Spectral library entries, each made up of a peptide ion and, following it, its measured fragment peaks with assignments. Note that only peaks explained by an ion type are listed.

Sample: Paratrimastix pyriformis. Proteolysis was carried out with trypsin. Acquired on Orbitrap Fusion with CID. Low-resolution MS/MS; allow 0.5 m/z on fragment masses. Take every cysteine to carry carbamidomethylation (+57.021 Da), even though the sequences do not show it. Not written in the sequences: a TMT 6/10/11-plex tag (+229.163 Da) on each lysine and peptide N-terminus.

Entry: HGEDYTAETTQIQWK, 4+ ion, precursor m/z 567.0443
```text
345.99 → 12 "y3(2+)"
376.35 → 41 "y1"
377.35 → 7 "y1 isotope"
402.45 → 12 "y4(2+)"
502.48 → 5 "b7(2+)"
562.33 → 43 "y2"
563.39 → 5 "y2 isotope"
617.64 → 12 "b9(2+)"
673.39 → 4 "y3-NH3"
674.45 → 1 "y3-NH3 isotope"
690.43 → 23 "y3"
691.59 → 9 "y3 isotope"
718.09 → 3 "y10(2+)"
732.15 → 100 "b11(2+)"
788.20 → 9 "b12(2+)"
803.50 → 3 "y4"
804.56 → 1 "y4 isotope"
852.83 → 42 "b13(2+)"
```
Certainty: 99%

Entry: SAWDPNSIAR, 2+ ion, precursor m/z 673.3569
```text
317.28 → 2 "b1"
388.31 → 3 "b2"
574.18 → 5 "b3"
657.42 → 100 "y6"
664.42 → 5 "precursor-H2O(2+)"
689.30 → 76 "b4"
690.47 → 6 "b4 isotope"
958.72 → 2 "y8"
987.49 → 1 "b7"
1100.60 → 1 "b8"
```
Certainty: 99%

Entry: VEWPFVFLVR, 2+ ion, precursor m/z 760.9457
```text
301.37 → 16 "a1"
329.30 → 31 "b1"
430.26 → 11 "a2"
458.29 → 83 "b2"
616.38 → 23 "a3 or y5-NH3"
644.28 → 54 "b3"
752.06 → 25 "precursor-H2O(2+)"
877.61 → 100 "y7"
888.53 → 18 "b5"
889.61 → 11 "b5 isotope"
987.65 → 44 "b6"
1063.68 → 92 "y8"
1064.75 → 6 "y8 isotope"
1134.60 → 9 "b7"
1192.87 → 73 "y9"
1247.85 → 22 "b8"
1346.92 → 19 "b9"
1348.01 → 4 "b9 isotope"
```
Certainty: 99%

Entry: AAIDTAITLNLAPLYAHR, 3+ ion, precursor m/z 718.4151
```text
312.22 → 2 "y2"
372.20 → 1 "b2"
378.75 → 11 "y6(2+)"
383.25 → 6 "y3"
384.22 → 2 "y3 isotope"
414.25 → 3 "y7(2+)"
443.23 → 10 "b7(2+)"
484.97 → 51 "y13(3+)"
493.97 → 39 "b8(2+)"
527.93 → 6 "y9(2+)"
541.51 → 58 "b9-H2O(2+)"
546.33 → 7 "y4"
547.22 → 1 "y4 isotope"
550.54 → 12 "b9(2+)"
598.34 → 2 "b10-H2O(2+)"
600.34 → 4 "b4"
601.38 → 1 "b4 isotope"
635.08 → 8 "y11(2+)"
659.42 → 3 "y5"
664.15 → 100 "b11(2+)"
683.35 → 3 "b5-H2O"
691.55 → 11 "y12(2+)"
699.58 → 15 "b12(2+)"
701.54 → 7 "b5"
756.43 → 97 "y6"
757.53 → 51 "y6 isotope"
772.50 → 24 "b6"
773.55 → 9 "b6 isotope"
827.51 → 52 "y7"
828.62 → 23 "y7 isotope"
885.49 → 31 "b7"
886.51 → 16 "b7 isotope"
940.52 → 8 "y8"
968.57 → 11 "b8-H2O"
969.76 → 6 "b8-H2O isotope"
986.56 → 9 "b8"
987.54 → 5 "b8 isotope"
1054.63 → 15 "y9"
1099.75 → 3 "b9"
1213.81 → 3 "b10"
1214.80 → 3 "b10 isotope"
1268.83 → 2 "y11"
1397.92 → 4 "b12"
1398.96 → 3 "b12 isotope"
```
Certainty: 99%

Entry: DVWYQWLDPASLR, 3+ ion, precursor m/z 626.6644
```text
272.36 → 9 "y5(2+)"
288.25 → 2 "y2"
345.26 → 5 "b1"
375.22 → 8 "y3"
386.33 → 3 "y7(2+)"
397.18 → 9 "b4(2+)"
444.32 → 11 "b2"
445.24 → 3 "b2 isotope"
461.40 → 16 "b5(2+)"
479.48 → 31 "y8(2+)"
543.37 → 62 "y5"
544.34 → 12 "y5 isotope"
554.53 → 92 "b6(2+)"
611.07 → 100 "b7(2+)"
658.32 → 73 "y6"
659.38 → 35 "y6 isotope"
771.44 → 41 "y7"
772.50 → 21 "y7 isotope"
793.38 → 12 "b4"
904.47 → 4 "b5-NH3"
921.52 → 34 "b5"
957.57 → 21 "y8"
958.53 → 13 "y8 isotope"
1107.66 → 5 "b6"
1335.73 → 2 "b8"
1336.79 → 2 "b8 isotope"
```
Certainty: 99%